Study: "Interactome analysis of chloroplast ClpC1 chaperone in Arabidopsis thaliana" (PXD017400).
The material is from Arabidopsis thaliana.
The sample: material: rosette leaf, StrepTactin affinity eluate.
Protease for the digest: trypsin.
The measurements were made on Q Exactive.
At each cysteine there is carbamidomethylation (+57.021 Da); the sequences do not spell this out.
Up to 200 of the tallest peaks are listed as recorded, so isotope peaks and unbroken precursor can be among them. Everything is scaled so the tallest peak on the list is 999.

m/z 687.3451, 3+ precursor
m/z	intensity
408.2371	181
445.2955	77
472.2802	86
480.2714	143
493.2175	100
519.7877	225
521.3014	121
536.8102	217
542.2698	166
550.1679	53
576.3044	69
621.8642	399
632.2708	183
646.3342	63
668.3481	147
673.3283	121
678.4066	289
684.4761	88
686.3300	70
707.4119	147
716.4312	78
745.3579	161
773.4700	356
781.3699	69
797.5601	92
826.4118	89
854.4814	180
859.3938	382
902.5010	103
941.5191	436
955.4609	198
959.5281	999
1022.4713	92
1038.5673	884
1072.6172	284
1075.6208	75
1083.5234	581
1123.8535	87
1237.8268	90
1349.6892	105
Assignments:
707.4119	y7
854.4814	y8 +F
941.5191	y9 +S
1038.5673	y10 +P
519.7877	y10^2+
632.2708	b6
745.3579	b7 +L
859.3938	b8 +N
1022.4713	b9 +Y
Shortlist:
1) FSDPGQLNYPSFSVLFGGK [0.90]
Calculated mass: 2059.0051 Da
Mass error: +4.1 ppm
Backbone bonds with an ion: 7 of 18
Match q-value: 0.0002